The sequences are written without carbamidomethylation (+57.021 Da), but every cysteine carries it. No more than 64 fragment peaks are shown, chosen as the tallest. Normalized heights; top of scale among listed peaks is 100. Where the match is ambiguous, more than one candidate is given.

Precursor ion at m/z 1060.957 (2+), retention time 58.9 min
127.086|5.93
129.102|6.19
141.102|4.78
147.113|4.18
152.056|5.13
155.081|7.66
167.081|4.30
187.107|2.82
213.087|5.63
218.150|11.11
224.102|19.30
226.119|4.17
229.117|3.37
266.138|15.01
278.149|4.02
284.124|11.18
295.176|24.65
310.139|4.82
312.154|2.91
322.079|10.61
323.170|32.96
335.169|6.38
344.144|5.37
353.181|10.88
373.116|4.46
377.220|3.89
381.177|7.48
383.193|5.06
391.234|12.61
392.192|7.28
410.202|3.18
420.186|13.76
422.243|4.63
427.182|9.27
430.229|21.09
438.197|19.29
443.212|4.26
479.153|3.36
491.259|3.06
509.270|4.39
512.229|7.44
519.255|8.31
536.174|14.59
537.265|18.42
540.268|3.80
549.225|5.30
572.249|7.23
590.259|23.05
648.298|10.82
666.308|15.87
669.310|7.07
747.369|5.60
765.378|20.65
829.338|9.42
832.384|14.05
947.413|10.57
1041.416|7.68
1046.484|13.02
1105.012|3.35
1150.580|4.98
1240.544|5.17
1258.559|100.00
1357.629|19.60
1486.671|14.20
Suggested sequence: GPS[+79.9663]VDVEVPDVDLECPDAK
Confidence: 99%
Modifications: phosphorylation on S3
Calculated mass: 2119.9021 Da
Share of listed intensity explained: 69%
Backbone bonds with an ion: 13 of 18
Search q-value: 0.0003
Protein match: AHNAK nucleoprotein (Ahnak, E9Q616)
Species: Mus musculus
Neutral mass: 2119.899 Da
Interpreted peaks:
| m/z | ion |
|---|---|
| 1258.559 | y11+ |
| 323.170 | b4-H3PO4+ |
| 590.259 | y5+ |
| 430.229 | y4+ |
| 765.378 | b8-H3PO4+ |
| 1357.629 | y12+ |
| 224.102 | b3-H3PO4+ |
| 438.197 | b5-H3PO4+ |
| 537.265 | b6-H3PO4+ |
| 666.308 | b7-H3PO4+ |
| 536.174 | b5+ |
| 1486.671 | y13+ |
| 832.384 | y7+ |
| 1046.484 | y9+ |
| 284.124 | PDA internal |
| 218.150 | y2+ |
| 322.079 | b3+ |
| 947.413 | y8+ |
| 427.182 | PDVD internal |
| 155.081 | b2+ |
| 572.249 | y5-H2O+ |
| 669.310 | PDVDLE internal |
| 129.102 | y1-H2O+ |
| 127.086 | a2+ |
| 213.087 | PD internal |
| 344.144 | DVE internal |
| 1240.544 | y11-H2O+ |
| 373.116 | CPD internal |
| 443.212 | VDVE internal |
| 147.113 | y1+ |
| 540.268 | PDVDL internal |
| 229.117 | VE internal |
| 479.153 | PS[+79.9663]VD internal |
| 312.154 | VPD internal |

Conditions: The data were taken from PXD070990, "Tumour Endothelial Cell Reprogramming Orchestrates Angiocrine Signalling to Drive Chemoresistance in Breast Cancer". The sample analysed here came from Mus musculus. Recorded for this sample: strain: MMTV-PyMT tumour-derived cancer cells; material: cultured tumour epithelial cells; time: 2 days; extract: phosphopeptides (TiO2 enrichment). Digest: trypsin. Instrument: Q Exactive.